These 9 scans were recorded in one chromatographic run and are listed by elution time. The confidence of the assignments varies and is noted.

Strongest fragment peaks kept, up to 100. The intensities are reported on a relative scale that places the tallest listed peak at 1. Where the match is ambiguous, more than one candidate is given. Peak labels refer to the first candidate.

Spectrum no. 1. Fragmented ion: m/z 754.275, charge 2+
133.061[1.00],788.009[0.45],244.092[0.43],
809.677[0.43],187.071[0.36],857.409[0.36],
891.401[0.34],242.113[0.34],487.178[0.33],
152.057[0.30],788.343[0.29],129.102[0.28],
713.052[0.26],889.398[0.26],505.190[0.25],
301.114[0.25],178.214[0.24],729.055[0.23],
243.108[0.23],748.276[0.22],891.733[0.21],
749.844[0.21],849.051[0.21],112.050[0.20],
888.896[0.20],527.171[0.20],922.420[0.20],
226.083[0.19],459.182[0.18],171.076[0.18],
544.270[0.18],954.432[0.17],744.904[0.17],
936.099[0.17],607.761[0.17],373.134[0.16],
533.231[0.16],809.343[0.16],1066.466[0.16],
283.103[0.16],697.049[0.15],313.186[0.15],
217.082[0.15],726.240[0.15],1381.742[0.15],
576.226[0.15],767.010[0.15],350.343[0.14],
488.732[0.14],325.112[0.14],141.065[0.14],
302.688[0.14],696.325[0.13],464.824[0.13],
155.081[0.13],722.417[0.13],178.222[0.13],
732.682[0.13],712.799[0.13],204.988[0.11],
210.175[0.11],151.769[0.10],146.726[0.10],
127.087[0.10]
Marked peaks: -
Top candidate: no confident match

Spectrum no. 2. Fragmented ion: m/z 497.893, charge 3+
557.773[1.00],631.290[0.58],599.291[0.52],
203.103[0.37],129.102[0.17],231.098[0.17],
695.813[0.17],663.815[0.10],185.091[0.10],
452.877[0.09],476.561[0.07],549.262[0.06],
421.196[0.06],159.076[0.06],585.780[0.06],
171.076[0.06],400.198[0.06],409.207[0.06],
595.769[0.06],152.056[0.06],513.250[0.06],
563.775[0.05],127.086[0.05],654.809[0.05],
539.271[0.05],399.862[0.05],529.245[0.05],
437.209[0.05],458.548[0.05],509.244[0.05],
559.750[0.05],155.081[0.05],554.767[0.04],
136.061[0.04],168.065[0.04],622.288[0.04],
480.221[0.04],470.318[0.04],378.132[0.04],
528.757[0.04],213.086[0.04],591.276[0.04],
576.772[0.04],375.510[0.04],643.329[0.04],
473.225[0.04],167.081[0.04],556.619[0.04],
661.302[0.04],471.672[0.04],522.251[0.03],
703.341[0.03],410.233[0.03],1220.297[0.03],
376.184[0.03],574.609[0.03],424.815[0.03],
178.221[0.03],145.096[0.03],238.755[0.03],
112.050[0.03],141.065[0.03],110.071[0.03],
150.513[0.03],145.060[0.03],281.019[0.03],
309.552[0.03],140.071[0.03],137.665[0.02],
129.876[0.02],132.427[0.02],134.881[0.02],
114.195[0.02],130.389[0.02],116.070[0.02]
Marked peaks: 557.773 y9^2 | 631.290 y10^2 | 599.291 y10-64^2 | 203.103 a2 | 231.098 b2 | 695.813 y11^2 | 663.815 y11-64^2 | 476.561 precursor-64^3 | 549.262 y9-17^2 | 421.196 y10^3 | 400.198 y6-18^2 | 409.207 y6^2 | 509.244 y8^2 | 622.288 y10-18^2 | 378.132 b3 | 213.086 b2-18 | 661.302 y5 | 110.071 Imm-H
Top candidate: TEM(ox)PAERHYRDA
Confidence in the match: 95%
Alternatives: none in contention
Formula: C61H94N20O22S
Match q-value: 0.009
Organism: Homo sapiens

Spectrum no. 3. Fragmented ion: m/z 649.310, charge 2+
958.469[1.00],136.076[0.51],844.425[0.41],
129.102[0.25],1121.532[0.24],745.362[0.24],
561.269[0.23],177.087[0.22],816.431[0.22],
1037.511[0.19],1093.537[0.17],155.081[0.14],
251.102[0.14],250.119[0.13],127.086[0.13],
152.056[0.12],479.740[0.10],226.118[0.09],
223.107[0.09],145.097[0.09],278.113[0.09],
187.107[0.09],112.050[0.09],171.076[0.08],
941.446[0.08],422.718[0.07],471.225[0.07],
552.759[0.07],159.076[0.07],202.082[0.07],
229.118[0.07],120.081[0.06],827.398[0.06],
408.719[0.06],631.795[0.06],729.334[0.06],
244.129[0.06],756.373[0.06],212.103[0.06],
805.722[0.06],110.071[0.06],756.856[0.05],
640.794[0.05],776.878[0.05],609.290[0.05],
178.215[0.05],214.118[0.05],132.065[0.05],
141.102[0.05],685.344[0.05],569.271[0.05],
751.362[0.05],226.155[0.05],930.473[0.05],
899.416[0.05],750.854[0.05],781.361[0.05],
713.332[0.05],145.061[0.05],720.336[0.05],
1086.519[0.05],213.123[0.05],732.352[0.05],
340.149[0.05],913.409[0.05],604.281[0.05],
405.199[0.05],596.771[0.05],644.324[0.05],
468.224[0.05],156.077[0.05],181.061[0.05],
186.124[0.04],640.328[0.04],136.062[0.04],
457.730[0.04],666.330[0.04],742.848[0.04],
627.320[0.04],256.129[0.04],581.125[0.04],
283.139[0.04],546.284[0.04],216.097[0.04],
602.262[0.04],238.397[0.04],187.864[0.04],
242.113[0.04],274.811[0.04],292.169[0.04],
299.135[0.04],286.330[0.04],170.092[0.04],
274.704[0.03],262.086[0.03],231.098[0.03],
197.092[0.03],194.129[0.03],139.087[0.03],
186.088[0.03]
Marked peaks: -
Top candidate: none found

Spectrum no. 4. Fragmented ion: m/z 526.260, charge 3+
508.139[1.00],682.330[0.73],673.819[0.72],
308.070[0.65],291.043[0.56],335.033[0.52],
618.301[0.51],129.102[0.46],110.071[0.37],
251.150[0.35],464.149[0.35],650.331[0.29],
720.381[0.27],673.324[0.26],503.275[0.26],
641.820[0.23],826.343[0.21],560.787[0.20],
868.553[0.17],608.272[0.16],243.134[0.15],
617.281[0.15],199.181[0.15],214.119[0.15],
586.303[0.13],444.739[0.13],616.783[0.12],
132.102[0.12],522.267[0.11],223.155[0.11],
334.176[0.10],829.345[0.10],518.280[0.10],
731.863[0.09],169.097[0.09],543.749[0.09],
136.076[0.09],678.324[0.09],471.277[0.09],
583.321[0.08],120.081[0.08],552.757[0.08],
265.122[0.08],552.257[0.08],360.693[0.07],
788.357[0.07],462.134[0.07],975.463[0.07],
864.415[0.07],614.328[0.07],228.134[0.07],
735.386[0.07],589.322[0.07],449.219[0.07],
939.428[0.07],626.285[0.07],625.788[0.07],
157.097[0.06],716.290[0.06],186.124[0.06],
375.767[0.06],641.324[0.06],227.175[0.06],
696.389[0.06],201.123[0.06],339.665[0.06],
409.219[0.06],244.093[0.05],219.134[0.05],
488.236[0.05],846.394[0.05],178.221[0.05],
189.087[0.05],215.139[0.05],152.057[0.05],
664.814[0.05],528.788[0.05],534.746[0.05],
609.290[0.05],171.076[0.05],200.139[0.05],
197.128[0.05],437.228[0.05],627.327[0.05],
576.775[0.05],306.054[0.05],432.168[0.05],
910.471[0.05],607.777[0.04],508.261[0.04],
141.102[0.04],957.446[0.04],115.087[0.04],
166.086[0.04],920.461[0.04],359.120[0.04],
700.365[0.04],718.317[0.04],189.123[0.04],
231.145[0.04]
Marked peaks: 682.330 y11^2 | 673.819 y11-17^2 | 618.301 y10^2 | 650.331 y11-64^2 | 673.324 y11-18^2 | 503.275 y8^2 | 560.787 y9^2 | 243.134 y2-18 | 214.119 b3 | 586.303 y10-64^2 | 132.102 y1 | 518.280 y4 | 731.863 y12^2 | 471.277 y8-64^2 | 589.322 y5 | 186.124 a3 | 528.788 y9-64^2 | 609.290 y10-18^2 | 359.120 internal-QDD
Top candidate: GGVQDDM(ox)RIAKEEI
Confidence in the match: 99%
Alternatives: none in contention
Formula: C64H109N19O25S
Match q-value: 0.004
Organism: Homo sapiens

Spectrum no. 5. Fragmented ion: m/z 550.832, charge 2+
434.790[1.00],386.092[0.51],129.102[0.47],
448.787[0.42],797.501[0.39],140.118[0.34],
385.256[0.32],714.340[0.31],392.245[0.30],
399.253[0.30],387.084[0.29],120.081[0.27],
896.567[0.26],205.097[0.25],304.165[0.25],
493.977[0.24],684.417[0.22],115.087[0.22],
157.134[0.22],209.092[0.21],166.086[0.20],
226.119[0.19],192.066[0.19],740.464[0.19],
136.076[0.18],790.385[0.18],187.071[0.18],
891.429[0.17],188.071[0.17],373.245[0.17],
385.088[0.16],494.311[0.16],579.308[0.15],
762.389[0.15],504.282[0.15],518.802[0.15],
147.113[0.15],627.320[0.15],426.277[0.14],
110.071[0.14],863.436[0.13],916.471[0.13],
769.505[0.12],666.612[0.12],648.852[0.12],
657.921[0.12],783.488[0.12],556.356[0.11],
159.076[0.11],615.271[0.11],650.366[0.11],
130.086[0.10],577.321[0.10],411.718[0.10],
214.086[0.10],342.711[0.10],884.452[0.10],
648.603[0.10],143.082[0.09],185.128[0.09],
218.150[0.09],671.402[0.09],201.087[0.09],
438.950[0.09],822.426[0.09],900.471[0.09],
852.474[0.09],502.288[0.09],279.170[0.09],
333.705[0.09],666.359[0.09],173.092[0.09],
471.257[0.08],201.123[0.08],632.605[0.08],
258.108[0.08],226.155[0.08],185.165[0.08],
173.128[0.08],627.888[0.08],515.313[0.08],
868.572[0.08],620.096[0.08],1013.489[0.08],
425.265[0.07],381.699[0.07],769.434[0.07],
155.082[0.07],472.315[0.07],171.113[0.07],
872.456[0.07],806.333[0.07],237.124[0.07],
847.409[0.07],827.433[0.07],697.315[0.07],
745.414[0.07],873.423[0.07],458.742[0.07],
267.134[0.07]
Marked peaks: 448.787 b8^2 | 797.501 b7 | 399.253 b7^2 | 896.567 b8 | 205.097 y1 | 304.165 y2 | 684.417 b6 | 769.505 a7 | 556.356 b5 | 342.711 b6^2 | 333.705 b6-18^2 | 201.123 b2 | 173.128 a2 | 868.572 a8
Top candidate: VTRAKQIVW
Confidence in the match: 85%
Alternatives: anything else (prob. 15%)
Formula: C51H85N15O12
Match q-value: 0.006
Organism: Homo sapiens

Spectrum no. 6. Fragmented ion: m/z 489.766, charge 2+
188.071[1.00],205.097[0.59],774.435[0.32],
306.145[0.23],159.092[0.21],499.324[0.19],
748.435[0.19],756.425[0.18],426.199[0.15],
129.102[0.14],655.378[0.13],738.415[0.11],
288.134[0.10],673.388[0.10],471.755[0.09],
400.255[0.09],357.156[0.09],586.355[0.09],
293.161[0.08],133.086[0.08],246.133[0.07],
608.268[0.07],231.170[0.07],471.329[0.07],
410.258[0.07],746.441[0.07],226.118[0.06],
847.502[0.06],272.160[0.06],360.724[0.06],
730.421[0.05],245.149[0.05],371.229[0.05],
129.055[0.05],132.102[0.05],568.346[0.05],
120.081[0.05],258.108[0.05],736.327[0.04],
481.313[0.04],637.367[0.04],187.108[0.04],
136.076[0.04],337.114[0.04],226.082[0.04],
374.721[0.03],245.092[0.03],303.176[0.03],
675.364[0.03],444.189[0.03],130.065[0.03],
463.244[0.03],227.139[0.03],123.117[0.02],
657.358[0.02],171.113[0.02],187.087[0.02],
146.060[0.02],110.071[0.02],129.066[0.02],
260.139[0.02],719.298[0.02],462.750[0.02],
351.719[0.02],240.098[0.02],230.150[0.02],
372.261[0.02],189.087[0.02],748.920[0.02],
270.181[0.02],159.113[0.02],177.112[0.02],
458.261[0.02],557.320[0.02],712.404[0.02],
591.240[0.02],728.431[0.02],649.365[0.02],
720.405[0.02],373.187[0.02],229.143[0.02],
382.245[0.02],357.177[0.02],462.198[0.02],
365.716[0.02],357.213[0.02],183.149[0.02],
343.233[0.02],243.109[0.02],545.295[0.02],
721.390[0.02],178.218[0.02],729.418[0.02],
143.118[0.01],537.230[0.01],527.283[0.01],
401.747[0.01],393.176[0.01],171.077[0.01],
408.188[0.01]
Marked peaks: 205.097 y1 | 774.435 b8 | 306.145 y2 | 159.092 Imm-W | 499.324 b5 | 756.425 b8-18 | 655.378 b7-18 | 288.134 y2-18 | 673.388 b7 | 400.255 b4 | 586.355 b6 | 471.329 a5 | 746.441 a8 | 272.160 internal-TGL | 371.229 internal-TGLV | 568.346 b6-18 | 481.313 b5-18 | 187.087 y1-18 | 230.150 b2 | 372.261 a4 | 270.181 internal-GLV | 382.245 b4-18 | 462.198 y4-18 | 357.213 internal-GLVS | 393.176 y3
Top candidate: KTGLVSSTW
Confidence in the match: 98%
Alternatives: none in contention
Formula: C44H71N11O14
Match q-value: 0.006
Organism: Homo sapiens

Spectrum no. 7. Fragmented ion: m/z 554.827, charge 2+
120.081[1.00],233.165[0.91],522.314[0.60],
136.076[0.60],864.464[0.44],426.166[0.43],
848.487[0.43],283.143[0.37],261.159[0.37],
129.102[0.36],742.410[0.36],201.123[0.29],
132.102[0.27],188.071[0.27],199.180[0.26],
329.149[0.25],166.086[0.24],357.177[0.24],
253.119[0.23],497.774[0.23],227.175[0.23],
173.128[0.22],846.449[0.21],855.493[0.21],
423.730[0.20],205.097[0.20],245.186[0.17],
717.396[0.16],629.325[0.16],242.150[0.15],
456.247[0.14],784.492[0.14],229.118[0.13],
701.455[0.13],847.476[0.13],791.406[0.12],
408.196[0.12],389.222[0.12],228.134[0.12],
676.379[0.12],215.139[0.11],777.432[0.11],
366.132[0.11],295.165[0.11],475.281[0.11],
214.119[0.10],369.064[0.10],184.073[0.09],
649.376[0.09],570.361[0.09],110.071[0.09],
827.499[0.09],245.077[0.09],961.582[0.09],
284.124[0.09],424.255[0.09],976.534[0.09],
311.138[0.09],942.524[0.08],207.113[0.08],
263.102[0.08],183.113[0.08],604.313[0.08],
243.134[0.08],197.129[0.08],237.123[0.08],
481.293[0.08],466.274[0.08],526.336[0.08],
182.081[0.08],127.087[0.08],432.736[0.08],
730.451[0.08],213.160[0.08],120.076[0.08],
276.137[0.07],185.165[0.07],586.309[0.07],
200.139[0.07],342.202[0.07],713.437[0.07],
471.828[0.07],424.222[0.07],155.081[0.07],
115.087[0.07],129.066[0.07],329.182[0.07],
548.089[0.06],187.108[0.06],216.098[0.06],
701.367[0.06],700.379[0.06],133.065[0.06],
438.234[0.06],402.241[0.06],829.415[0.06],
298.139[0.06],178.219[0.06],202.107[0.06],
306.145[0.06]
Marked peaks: 120.081 Imm-F | 233.165 a2 | 864.464 b7 | 848.487 y7 | 261.159 b2 | 132.102 y1 | 227.175 y2-18 | 846.449 b7-18 | 423.730 b7-18^2 | 245.186 y2 | 784.492 y7-64 | 701.455 y6 | 408.196 b3 | 389.222 b6^2 | 777.432 b6 | 649.376 b5 | 961.582 y8 | 481.293 y8^2 | 432.736 b7^2 | 713.437 b6-64 | 424.222 b7-17^2 | 329.182 internal-LQS
Top candidate: FLM(ox)KLQSLL
Confidence in the match: 95%
Alternatives: none in contention
Formula: C52H89N11O13S
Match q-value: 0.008
Organism: Homo sapiens

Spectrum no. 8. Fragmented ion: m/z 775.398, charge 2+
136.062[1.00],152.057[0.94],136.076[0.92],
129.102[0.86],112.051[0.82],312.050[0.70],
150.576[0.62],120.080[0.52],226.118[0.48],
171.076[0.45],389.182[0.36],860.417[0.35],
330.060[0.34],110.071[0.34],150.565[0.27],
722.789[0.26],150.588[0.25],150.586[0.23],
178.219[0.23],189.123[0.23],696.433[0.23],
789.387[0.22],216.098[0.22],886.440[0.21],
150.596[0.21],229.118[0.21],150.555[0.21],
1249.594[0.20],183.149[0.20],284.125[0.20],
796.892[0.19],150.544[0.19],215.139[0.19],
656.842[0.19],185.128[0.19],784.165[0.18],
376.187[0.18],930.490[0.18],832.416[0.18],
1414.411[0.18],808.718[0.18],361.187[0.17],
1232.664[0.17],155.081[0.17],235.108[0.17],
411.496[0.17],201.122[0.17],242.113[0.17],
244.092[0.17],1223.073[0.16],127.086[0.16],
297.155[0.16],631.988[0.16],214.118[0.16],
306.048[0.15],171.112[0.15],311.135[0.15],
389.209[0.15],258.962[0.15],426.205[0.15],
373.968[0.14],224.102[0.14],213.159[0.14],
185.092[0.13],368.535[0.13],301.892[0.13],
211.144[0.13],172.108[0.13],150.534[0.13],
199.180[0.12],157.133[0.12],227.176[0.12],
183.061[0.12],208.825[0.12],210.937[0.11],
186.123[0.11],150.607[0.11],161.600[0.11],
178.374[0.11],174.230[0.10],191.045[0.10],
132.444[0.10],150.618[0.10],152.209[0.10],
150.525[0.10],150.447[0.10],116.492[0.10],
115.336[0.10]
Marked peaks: -
Top candidate: unknown

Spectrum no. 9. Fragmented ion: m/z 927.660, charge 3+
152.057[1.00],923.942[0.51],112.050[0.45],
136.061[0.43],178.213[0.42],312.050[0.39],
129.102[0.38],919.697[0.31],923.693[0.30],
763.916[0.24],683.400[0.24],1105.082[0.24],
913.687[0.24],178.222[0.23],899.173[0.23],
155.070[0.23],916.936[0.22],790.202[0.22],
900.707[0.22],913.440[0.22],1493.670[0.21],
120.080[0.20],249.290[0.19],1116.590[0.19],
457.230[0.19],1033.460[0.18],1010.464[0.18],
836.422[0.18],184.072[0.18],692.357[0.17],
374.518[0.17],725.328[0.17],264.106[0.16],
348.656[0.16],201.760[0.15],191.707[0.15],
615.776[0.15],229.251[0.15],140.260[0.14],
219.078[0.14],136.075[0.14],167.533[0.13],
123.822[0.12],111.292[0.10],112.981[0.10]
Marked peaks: -
Top candidate: no reliable match

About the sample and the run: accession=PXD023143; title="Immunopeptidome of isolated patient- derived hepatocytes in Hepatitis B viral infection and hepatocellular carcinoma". Material from Homo sapiens was analysed. The study maps HLA class I peptides presented by primary hepatocytes isolated from liver tissue of patients with HBV infection and/or hepatocellular carcinoma, to find HBV-derived and tumour-associated antigen peptides for immunotherapy. Hepatocytes from tumour-free and tumour tissues were isolated without perfusion, HLA-I complexes were immunoprecipitated, and the eluted peptides were identified by LC-MS/MS. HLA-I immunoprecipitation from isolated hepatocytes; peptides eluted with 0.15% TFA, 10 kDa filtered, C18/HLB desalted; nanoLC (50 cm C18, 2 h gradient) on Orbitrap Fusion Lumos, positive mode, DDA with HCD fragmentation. Sample details: extract: HLA-I bound peptides (immunoprecipitation). Enzyme: none (no digestion step). The mass spectrometer used was Orbitrap Fusion Lumos, with HCD as the fragmentation method.